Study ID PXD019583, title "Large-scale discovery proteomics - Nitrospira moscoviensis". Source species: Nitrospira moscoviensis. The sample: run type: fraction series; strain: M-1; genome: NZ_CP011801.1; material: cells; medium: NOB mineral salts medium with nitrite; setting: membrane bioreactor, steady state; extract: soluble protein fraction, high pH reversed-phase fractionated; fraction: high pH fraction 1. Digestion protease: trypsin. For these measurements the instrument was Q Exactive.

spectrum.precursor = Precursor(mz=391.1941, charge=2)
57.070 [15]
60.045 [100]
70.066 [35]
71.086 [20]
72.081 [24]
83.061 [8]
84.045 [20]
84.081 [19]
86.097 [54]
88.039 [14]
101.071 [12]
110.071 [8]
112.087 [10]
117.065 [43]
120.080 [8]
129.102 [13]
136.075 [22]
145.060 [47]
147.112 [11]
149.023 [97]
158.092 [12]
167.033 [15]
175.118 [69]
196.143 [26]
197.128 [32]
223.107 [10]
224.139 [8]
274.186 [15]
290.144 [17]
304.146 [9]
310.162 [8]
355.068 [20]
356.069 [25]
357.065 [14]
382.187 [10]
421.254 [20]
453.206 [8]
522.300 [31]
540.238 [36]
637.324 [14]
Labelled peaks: 60.045 (a1); 72.081 (immonium V); 88.039 (immonium D); 112.087 (immonium R-NH3); 117.065 (a2); 120.080 (immonium F); 145.060 (b2); 158.092 (y1-NH3); 175.118 (y1); 274.186 (y2); 310.162 (y5-H2O++); 382.187 (parent-H2O++); 421.254 (y3); 522.300 (y4); 637.324 (y5)
Plausible peptides: {"SGDTFVR": "near certain"}
Modified residues: none; Elemental formula: C33H52N10O12; Precursor mass error: -3.8 ppm; Cleavages seen: 5 of 6; Source protein: Porphobilinogen deaminase (hemC, A0A0K2GB73); Protein positions: 212-218; Species: Nitrospira moscoviensis; Order not shown by the fragments: S1-G2